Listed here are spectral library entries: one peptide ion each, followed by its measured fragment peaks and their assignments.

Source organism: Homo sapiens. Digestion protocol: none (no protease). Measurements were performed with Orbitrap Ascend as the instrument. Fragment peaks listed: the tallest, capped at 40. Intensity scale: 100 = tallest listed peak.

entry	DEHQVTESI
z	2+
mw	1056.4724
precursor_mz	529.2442
| 129.102 | 9.8 |
| 136.076 | 70.1 |
| 147.044 | 9.9 |
| 165.055 | 53.7 |
| 173.129 | 13.2 |
| 182.081 | 100.0 |
| 200.104 | 13.1 |
| 213.088 | 11.2 |
| 217.083 | 10.9 | [a2]
| 219.134 | 29.4 | [y2]
| 231.098 | 14.0 |
| 241.082 | 19.7 |
| 243.134 | 19.0 |
| 247.108 | 23.9 |
| 259.092 | 30.5 |
| 273.151 | 11.1 |
| 292.129 | 34.5 |
| 293.114 | 55.4 |
| 326.171 | 16.3 |
| 330.167 | 9.8 | [y3-18]
| 339.131 | 9.9 |
| 354.167 | 18.2 |
| 409.293 | 34.9 |
| 469.326 | 59.0 |
| 483.209 | 25.9 |
| 501.220 | 11.6 |
| 510.192 | 23.0 | [b4]
| 609.263 | 31.1 | [b5]
| 640.269 | 12.8 |
| 657.275 | 9.5 |
| 658.278 | 17.7 |
| 675.284 | 12.7 |
| 692.301 | 17.9 | [b6-18]
| 710.307 | 25.9 | [b6]
| 729.299 | 10.3 |
| 729.320 | 12.3 |
| 745.351 | 14.8 |
| 839.358 | 16.0 | [b7]
| 908.381 | 12.0 | [b8-18]
| 926.388 | 14.5 | [b8]
Estimated probability: 0.99

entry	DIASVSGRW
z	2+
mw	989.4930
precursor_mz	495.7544
| 120.081 | 1.7 |
| 129.102 | 1.8 |
| 141.102 | 1.2 |
| 156.102 | 2.4 |
| 159.113 | 1.4 | [internal SV-28]
| 166.086 | 1.5 |
| 173.129 | 8.3 |
| 183.113 | 2.9 |
| 187.108 | 1.6 | [internal SV]
| 188.071 | 2.4 |
| 201.124 | 91.3 | [a2]
| 205.119 | 1.4 |
| 229.118 | 14.4 | [b2]
| 240.134 | 1.7 |
| 282.145 | 1.3 | [b3-18]
| 284.135 | 1.6 |
| 300.156 | 5.8 | [b3]
| 319.173 | 2.6 |
| 344.171 | 1.4 | [y2-17]
| 369.177 | 6.5 | [b4-18]
| 372.693 | 1.5 | [y7-18^2+]
| 387.188 | 2.6 | [b4]
| 418.218 | 7.1 | [y3]
| 468.245 | 1.6 | [b5-18]
| 505.251 | 32.7 | [y4]
| 550.334 | 1.8 |
| 558.299 | 1.8 |
| 576.310 | 5.5 |
| 604.321 | 21.1 | [y5]
| 658.378 | 1.5 |
| 663.419 | 2.3 |
| 691.353 | 52.6 | [y6]
| 744.379 | 6.5 | [y7-18]
| 762.390 | 100.0 | [y7]
| 786.414 | 1.5 | [b8]
| 789.358 | 1.2 |
| 789.472 | 2.2 |
| 791.473 | 2.6 |
| 885.463 | 2.2 |
| 972.506 | 2.0 |
Estimated probability: 0.99

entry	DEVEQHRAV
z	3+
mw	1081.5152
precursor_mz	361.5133
| 119.049 | 17.2 |
| 129.018 | 24.4 |
| 129.102 | 54.8 |
| 136.076 | 78.5 |
| 159.113 | 62.5 |
| 165.055 | 18.9 |
| 172.097 | 13.1 |
| 181.061 | 29.9 |
| 182.081 | 25.7 |
| 183.113 | 15.2 |
| 195.077 | 10.7 |
| 199.072 | 17.3 |
| 201.124 | 22.5 |
| 209.140 | 23.8 |
| 217.082 | 44.8 | [a2]
| 219.135 | 40.7 |
| 237.135 | 20.4 |
| 241.646 | 13.1 | [y4^2+]
| 263.103 | 12.6 |
| 267.134 | 16.4 |
| 297.163 | 12.2 | [y5-17^2+]
| 340.207 | 10.4 |
| 343.017 | 68.2 |
| 345.225 | 27.1 | [y3]
| 352.679 | 39.3 |
| 370.197 | 12.9 | [y6^2+]
| 422.274 | 14.5 |
| 459.221 | 10.2 |
| 477.791 | 10.4 |
| 482.283 | 51.4 | [y4]
| 585.302 | 12.8 |
| 593.316 | 11.3 | [y5-17]
| 610.344 | 55.1 | [y5]
| 634.296 | 13.5 |
| 659.322 | 29.3 |
| 714.450 | 14.4 |
| 721.375 | 100.0 | [y6-18]
| 739.386 | 35.9 | [y6]
| 838.456 | 23.4 | [y7]
| 1083.037 | 23.0 |
Estimated probability: 0.99

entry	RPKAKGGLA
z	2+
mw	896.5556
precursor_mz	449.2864
| 129.103 | 2.0 |
| 149.045 | 1.9 |
| 151.042 | 1.3 |
| 157.109 | 1.7 |
| 226.735 | 1.0 |
| 291.199 | 1.4 | [b5^2+]
| 343.016 | 4.3 |
| 348.220 | 2.0 | [b7^2+]
| 361.028 | 4.0 |
| 363.024 | 6.3 |
| 382.254 | 2.4 | [b3]
| 396.249 | 1.3 | [b8-17^2+]
| 413.768 | 3.8 |
| 419.761 | 1.3 |
| 431.088 | 3.3 |
| 433.088 | 1.3 |
| 581.391 | 3.4 | [b5]
| 638.408 | 1.8 | [b6]
| 652.419 | 1.3 |
| 689.019 | 10.9 |
| 695.433 | 1.6 | [b7]
| 741.467 | 2.1 | [y8]
| 772.841 | 1.2 |
| 780.521 | 17.3 | [a8]
| 797.485 | 1.2 |
| 808.516 | 22.2 | [b8]
| 838.518 | 1.7 |
| 879.556 | 5.5 |
| 880.545 | 2.8 |
| 897.564 | 100.0 | [prec]
Estimated probability: 0.99

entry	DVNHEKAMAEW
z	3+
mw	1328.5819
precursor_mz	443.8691
| 110.071 | 3.3 | [Imm-H]
| 120.081 | 4.5 |
| 127.087 | 4.8 |
| 130.065 | 11.1 |
| 146.060 | 10.1 |
| 158.093 | 3.6 |
| 159.092 | 28.2 | [Imm-W]
| 175.090 | 6.2 |
| 187.087 | 3.4 | [y1-18]
| 187.108 | 23.6 | [a2]
| 188.071 | 100.0 |
| 205.097 | 12.3 | [y1]
| 211.107 | 3.3 |
| 263.154 | 5.0 |
| 270.124 | 4.6 |
| 316.129 | 5.7 | [y2-18]
| 371.228 | 9.0 |
| 373.164 | 3.5 |
| 391.138 | 3.4 |
| 391.175 | 4.0 |
| 399.224 | 4.7 |
| 438.208 | 4.1 | [a4]
| 452.221 | 4.1 |
| 466.204 | 3.4 | [b4]
| 484.734 | 3.6 |
| 503.211 | 4.9 |
| 595.248 | 10.5 | [b5]
| 612.274 | 4.2 |
| 723.341 | 3.5 | [b6]
| 776.369 | 8.2 | [b7-18]
| 794.380 | 8.4 | [b7]
| 811.407 | 3.8 |
| 832.393 | 3.9 |
| 834.370 | 5.5 |
| 849.422 | 8.1 |
| 905.412 | 13.7 |
| 920.458 | 16.3 |
| 978.457 | 6.1 |
| 1031.492 | 3.7 |
| 1097.495 | 3.3 |
Estimated probability: 0.99